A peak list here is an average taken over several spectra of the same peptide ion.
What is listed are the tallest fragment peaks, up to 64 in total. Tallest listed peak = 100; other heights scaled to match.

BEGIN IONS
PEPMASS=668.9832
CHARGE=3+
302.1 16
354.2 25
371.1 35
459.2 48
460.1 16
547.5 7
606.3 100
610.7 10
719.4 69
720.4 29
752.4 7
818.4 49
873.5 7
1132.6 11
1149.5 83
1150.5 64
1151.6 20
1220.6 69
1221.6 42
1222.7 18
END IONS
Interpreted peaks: 459.2: y3 +FHR; 606.3: y4 +F; 719.4: y5 +I; 818.4: y6 +V; 1149.5: y9 +SED; 1220.6: y10 +A; 610.7: y10^2+; 460.1: y3 13C; 720.4: y5 13C; 1150.5: y9 13C; 1221.6: y10 13C
Candidate peptides:
  NGGWPSWASEDVIFFHR (confidence 0.90)
Elemental formula: C94H125N25O25
Explained intensity: 80%
Residues whose order the peaks leave open: N1-W7, S9-D11, F15-R17

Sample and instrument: The biological source of the sample is Zea mays. Fragmentation was carried out by HCD. Fragment masses are of low resolution, good to about 0.5 m/z.